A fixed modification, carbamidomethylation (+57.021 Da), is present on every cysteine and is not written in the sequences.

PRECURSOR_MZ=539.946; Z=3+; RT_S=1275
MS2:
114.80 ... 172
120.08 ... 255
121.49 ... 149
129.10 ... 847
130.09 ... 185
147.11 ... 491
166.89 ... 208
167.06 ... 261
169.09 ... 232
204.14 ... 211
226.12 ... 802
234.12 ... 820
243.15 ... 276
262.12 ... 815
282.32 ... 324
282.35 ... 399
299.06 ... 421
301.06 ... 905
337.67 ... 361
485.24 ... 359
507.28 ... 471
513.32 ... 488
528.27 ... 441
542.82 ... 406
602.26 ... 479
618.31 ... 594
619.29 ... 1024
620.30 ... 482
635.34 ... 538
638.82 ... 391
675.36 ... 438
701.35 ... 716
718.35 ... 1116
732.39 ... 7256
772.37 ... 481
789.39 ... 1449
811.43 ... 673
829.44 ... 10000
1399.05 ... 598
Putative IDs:
* NFNKDVAPPQSTATK [99%]
Elemental formula: C70H112N20O24
Theoretical neutral mass: 1616.8158 Da
Backbone bonds with an ion: 8 of 14
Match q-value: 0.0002
Stretches of unproven order: N1-F2, N3-D5, S11-T14
Annotated peaks:
y1	147.11
y5	507.28
y6	635.34
y7	732.39
y8	829.44
b2	262.12
b5	619.29
b6	718.35
b7	789.39
y1-H2O	129.10
y1-NH3	130.09
y6-NH3	618.31
y8-H2O	811.43
b5-NH3	602.26
a2	234.12
internal PQ	226.12
internal NK	243.15
internal PQSTA	485.24
immonium F	120.08

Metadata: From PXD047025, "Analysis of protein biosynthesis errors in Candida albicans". The sample was taken from Candida albicans. The study develops mass spectrometry and bioinformatics pipelines to detect low-level amino acid misincorporation across the Candida albicans proteome. It compares a wild-type strain with an engineered strain that misincorporates leucine at high levels at CUG codons. Each lysate was split into 8 gel fractions, and the fractions were reinjected using exclusion lists. Glass-bead lysis, then 12% SDS-PAGE with 8 gel fractions per lane and in-gel tryptic digestion. C18 nanoLC with a 92 min gradient on a Q Exactive, DDA top-10 HCD. Reinjections used exclusion lists of the most abundant peptides. Sample details: strain: T0; genotype: wild type; material: cells; medium: YPD; time: exponential phase (OD 1.0-1.5). For digestion, trypsin was used. The instrument in this experiment was Q Exactive.